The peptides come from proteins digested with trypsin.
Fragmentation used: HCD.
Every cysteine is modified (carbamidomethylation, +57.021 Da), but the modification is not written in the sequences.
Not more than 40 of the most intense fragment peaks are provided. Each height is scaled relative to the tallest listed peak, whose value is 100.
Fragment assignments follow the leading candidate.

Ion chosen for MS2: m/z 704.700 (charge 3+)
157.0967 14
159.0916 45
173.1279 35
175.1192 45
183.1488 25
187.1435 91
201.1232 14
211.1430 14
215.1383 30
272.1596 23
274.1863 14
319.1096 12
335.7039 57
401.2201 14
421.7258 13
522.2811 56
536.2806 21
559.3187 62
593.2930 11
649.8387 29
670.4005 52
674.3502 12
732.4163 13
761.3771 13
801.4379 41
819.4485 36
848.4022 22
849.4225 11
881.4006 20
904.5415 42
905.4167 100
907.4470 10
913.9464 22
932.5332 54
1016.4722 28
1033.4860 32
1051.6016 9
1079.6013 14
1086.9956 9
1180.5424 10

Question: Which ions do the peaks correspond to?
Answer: 157.0967 is internal-GV, 173.1279 is internal-LS-CO, 175.1192 is y(1), 183.1488 is internal-PL-CO, 201.1232 is internal-LS, 211.1430 is internal-PL, 274.1863 is y(2), 401.2201 is b(7)-H2O^2+, 522.2811 is b(4), 559.3187 is y(5), 674.3502 is y(6), 732.4163 is b(6), 761.3771 is y(7), 801.4379 is b(7)-H2O, 819.4485 is b(7), 848.4022 is y(8), 904.5415 is a(8), 932.5332 is b(8), 1033.4860 is y(10), 1051.6016 is a(9), 1079.6013 is b(9)

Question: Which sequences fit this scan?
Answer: RFAFPLSLFQGSSDGVEVR
Reliability: 99%
Alternative assignments: none in contention

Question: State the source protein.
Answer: Translation initiation factor eIF2B subunit epsilon (EIF2B5, Q13144), residues 223 to 241.

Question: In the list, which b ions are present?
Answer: b4, b6, b7, b8 and b9.